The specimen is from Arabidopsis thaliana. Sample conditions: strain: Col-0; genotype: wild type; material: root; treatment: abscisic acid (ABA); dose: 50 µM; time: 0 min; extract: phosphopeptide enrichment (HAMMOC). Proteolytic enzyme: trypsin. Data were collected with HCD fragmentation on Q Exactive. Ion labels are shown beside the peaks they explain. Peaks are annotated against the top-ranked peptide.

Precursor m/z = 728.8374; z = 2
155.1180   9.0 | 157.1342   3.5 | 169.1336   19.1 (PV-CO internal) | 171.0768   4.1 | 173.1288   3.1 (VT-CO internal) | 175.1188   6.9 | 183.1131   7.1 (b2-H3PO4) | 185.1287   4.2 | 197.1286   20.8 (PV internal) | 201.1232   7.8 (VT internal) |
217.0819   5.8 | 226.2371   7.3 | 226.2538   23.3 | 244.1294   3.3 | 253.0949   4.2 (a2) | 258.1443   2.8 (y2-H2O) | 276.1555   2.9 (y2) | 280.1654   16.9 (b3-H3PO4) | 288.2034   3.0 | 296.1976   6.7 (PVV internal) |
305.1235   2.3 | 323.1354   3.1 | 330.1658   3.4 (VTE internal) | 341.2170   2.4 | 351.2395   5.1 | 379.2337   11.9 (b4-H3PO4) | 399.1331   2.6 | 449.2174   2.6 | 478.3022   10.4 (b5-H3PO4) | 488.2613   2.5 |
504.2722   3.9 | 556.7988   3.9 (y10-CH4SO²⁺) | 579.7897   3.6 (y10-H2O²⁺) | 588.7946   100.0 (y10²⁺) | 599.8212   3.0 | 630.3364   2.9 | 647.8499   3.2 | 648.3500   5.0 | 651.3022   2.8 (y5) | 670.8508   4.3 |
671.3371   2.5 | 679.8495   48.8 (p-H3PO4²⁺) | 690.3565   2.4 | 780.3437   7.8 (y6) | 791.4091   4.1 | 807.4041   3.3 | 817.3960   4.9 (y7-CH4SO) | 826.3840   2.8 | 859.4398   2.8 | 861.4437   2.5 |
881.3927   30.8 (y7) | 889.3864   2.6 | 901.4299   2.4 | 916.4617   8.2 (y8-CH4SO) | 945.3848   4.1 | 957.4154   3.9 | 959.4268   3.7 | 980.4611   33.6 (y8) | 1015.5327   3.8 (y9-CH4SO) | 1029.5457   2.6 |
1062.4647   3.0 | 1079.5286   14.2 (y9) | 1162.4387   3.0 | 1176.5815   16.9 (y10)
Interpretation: S[+79.9663]LPVVTEM[+15.9949]DIEK
Estimated probability: 99%
Mods: phosphorylation on S1 and oxidation on M8
Chemical formula: C59H102N13O25PS
Calculated mass: 1455.6568 Da
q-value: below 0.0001
Protein: Ninja-family protein AFP4 (AFP4, Q9S7Z2)
Protein positions: 133-144
Order taken from the database: S1-L2, M8-I10, E11-K12